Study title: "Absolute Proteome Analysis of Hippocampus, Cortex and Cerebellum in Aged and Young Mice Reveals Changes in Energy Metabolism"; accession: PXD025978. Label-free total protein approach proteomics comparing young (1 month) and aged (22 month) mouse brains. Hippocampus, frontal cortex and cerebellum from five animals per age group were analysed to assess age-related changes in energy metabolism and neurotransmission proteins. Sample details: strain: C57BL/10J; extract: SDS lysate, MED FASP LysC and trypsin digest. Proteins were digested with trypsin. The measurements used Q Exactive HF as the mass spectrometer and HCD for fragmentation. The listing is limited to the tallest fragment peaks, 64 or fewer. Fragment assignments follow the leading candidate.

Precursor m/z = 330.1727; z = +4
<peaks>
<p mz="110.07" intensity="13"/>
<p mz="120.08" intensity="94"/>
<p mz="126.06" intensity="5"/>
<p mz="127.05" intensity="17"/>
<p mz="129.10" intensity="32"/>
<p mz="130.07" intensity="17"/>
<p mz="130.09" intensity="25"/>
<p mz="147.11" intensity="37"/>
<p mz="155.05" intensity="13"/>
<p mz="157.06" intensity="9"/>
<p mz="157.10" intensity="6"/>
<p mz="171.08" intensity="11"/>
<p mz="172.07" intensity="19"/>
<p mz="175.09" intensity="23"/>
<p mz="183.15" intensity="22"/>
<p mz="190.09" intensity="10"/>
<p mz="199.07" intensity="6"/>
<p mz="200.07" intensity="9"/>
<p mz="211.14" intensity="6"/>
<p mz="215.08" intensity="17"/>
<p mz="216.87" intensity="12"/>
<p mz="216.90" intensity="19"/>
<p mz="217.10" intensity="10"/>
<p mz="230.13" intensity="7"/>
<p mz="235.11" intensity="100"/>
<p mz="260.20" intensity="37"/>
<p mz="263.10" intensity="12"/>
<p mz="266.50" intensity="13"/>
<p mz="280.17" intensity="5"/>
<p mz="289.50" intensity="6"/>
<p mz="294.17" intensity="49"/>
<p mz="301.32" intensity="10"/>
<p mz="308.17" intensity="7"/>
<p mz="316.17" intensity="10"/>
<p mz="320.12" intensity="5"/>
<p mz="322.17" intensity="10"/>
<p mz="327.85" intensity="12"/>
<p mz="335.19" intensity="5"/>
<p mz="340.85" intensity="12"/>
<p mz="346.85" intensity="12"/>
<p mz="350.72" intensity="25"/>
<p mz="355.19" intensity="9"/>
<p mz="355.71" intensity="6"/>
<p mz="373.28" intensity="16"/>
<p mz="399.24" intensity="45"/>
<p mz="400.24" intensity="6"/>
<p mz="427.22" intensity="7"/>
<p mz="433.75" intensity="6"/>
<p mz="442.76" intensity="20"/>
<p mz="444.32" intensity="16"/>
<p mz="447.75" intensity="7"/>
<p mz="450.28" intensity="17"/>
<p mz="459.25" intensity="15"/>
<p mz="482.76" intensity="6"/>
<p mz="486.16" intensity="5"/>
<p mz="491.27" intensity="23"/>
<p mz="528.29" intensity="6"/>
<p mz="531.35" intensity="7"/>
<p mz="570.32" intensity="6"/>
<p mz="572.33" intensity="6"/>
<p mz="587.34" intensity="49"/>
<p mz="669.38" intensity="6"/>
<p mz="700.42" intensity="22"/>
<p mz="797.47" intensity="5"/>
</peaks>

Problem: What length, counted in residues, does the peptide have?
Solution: The peptide has 11 residues.

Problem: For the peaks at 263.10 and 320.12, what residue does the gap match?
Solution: The spacing comes out at 57.02. That corresponds to glycine (G), residue mass 57.02.

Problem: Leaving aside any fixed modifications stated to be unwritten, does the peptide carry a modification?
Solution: No modifications to list.

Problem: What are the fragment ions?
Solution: H immonium = 110.07, F immonium = 120.08, y1-H2O = 129.10, y1-NH3 = 130.09, y1 = 147.11, int. GN = 172.07, int. PL-CO = 183.15, int. PL = 211.14, a2 = 235.11, b2 = 263.10, y6+++ = 266.50, y4++ = 294.17, b3 = 320.12, y5++ = 350.72, y6++ = 399.24, y7-H2O++ = 433.75, y7++ = 442.76, y3 = 450.28, y8-NH3++ = 491.27, y9++ = 528.29, y4-NH3 = 570.32, y4 = 587.34, y5 = 700.42, y6 = 797.47

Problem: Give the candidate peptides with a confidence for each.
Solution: DFGNSPLHRFK
Confidence: confident, 99%

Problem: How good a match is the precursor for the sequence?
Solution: The m/z should be 330.1729 in theory, so the error is -0.7 ppm.

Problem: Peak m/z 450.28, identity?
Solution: m/z 450.28: y3, the last 3 residues (RFK), charge 1+.

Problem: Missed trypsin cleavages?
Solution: After R9; 1 in total.

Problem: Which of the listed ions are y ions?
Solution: y1, y3, y4, y5, y6, y7 and y9.